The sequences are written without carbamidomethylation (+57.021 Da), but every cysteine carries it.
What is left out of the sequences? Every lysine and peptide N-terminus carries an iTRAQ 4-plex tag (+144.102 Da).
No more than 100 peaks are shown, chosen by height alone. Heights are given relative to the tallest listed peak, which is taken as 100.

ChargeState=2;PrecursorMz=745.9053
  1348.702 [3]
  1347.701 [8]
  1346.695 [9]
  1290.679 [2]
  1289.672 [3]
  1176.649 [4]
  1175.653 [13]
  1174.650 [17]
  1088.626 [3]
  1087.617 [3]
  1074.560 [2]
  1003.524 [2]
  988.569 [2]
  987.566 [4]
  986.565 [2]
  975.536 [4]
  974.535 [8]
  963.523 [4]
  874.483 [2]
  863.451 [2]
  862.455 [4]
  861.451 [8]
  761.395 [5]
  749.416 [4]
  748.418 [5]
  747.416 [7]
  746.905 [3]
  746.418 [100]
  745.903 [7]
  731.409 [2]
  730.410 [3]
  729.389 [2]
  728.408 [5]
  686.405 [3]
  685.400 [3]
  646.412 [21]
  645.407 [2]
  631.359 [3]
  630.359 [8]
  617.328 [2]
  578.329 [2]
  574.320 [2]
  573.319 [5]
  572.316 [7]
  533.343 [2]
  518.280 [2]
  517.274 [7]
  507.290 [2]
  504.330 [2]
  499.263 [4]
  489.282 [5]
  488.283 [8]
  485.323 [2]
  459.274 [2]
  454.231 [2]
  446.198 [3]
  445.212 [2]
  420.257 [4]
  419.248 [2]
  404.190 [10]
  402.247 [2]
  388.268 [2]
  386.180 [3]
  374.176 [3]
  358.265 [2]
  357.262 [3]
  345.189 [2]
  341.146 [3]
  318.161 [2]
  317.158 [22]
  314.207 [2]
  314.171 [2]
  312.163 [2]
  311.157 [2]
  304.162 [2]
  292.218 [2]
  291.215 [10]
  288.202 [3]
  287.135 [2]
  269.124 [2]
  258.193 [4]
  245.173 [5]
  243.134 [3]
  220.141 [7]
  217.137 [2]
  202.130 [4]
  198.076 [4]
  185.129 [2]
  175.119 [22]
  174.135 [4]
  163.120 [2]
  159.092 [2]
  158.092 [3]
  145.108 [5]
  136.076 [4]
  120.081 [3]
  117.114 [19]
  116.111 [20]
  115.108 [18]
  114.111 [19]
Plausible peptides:
  GISDLQQEQGK 0.95
Modifications: only the fixed ones
Precursor error: -1.3 ppm
Bond coverage: 5 of 10
Order not fixed by the main ion series: I2-S3, Q6-G10
Identified fragments:
ion	m/z
reporter	114.111
reporter	115.108
reporter	116.111
reporter	117.114
intact tag	145.108
a(1)	174.135
b(1)	202.130
y(1)	291.215
y(1) M+1	292.218
b(3)	402.247
y(3)-NH3	459.274
a(4)	489.282
b(4)-H2O	499.263
b(4)	517.274
b(4) M+1	518.280
b(5)	630.359
b(5) M+1	631.359
prec^2	745.903
y(6)	861.451
y(6) M+1	862.455
y(6) M+2	863.451
y(7)	974.535
y(7) M+1	975.536
y(10)	1289.672
y(10) M+1	1290.679

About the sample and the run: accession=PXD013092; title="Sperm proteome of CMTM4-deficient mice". Material from Mus musculus was analysed. Sample details: material: sperm; itraq mix: Cmtm4 knockout and wild type. Cleaved with trypsin. The instrument was Q Exactive.